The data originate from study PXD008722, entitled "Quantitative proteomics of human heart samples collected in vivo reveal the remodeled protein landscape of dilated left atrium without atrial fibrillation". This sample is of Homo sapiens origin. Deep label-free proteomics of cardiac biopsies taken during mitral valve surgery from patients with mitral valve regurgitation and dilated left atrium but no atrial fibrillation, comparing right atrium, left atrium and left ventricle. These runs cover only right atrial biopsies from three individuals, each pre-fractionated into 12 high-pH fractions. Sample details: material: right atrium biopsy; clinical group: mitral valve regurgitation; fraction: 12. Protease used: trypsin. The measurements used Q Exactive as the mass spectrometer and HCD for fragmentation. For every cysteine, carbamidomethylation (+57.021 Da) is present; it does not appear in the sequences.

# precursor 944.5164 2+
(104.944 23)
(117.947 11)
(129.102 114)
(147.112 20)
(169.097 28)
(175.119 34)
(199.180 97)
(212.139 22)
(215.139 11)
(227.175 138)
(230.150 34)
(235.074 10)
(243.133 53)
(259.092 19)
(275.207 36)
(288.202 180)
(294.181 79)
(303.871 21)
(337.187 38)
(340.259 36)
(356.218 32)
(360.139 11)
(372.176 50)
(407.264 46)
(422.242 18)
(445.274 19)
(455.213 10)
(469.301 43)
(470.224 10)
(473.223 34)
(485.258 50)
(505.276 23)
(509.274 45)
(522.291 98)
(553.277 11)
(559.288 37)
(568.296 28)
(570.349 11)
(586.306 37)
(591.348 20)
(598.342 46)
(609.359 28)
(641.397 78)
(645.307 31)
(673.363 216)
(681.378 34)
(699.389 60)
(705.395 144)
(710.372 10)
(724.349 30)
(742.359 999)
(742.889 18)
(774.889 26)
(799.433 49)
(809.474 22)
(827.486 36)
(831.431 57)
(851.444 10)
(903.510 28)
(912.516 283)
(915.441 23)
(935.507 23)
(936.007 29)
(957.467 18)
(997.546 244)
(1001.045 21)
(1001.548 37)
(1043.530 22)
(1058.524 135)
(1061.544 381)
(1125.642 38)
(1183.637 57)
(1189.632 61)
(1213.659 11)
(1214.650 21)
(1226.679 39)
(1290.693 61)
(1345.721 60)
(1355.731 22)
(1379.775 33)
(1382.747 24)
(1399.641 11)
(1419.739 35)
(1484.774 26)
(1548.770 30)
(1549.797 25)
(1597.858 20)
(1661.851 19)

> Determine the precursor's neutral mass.
1887.018 Da, found by subtracting 1.00728 from the m/z and multiplying the difference by 2.

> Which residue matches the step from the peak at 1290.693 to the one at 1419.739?
The interval measures 129.046 and matches glutamate (E), residue mass 129.043.

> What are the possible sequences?
1. LIIEETKPCVPVSM(ox)KK - very high

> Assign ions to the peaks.
129.10 -> y1-18, 147.11 -> y1, 199.18 -> a2, 227.18 -> b2, 275.21 -> y2, 340.26 -> b3, 356.22 -> internal-IIE, 360.14 -> internal-EET, 372.18 -> internal-IEE, 422.24 -> y3, 445.27 -> y4-64, 469.30 -> b4, 473.22 -> internal-IEET, 485.26 -> internal-IIEE, 509.27 -> y4, 553.28 -> internal-PCVPV, 559.29 -> internal-PVSM(ox)K, 570.35 -> a5, 598.34 -> b5, 641.40 -> y6-64, 681.38 -> b6-18, 699.39 -> b6, 705.40 -> y6, 710.37 -> y12^2+, 742.89 -> y13-64^2+, 774.89 -> y13^2+, 799.43 -> y14-64^2+, 809.47 -> b7-18, 827.49 -> b7, 831.43 -> y14^2+, 912.52 -> precursor-64^2+, 935.51 -> precursor-18^2+, 936.01 -> precursor-17^2+, 997.55 -> y9-64, 1043.53 -> y9-18, 1061.54 -> y9, 1125.64 -> y10-64, 1183.64 -> b10, 1189.63 -> y10, 1290.69 -> y11, 1355.73 -> y12-64, 1419.74 -> y12, 1484.77 -> y13-64, 1548.77 -> y13, 1597.86 -> y14-64, 1661.85 -> y14

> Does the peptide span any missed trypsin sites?
1, on the C-terminal side of K15.